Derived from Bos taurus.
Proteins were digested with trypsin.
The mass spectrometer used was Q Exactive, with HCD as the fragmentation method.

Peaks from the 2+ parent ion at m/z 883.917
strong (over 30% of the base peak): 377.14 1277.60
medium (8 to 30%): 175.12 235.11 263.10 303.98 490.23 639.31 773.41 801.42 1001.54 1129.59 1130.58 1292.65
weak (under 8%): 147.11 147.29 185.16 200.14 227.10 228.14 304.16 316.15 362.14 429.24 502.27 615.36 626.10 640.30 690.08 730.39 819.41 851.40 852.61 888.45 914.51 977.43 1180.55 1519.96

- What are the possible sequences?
  DFNLPEYDLNIEER (prob. 99%)

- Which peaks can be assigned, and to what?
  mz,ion
1277.60,y(10)
377.14,b(3)
639.31,y(10) 2+
235.11,a(2)
263.10,b(2)
175.12,y(1)
773.41,y(6)
490.23,b(4)
888.45,y(7)
1180.55,y(9)
228.14,int(NL)
227.10,int(PE)
304.16,y(2)
200.14,int(NL-CO)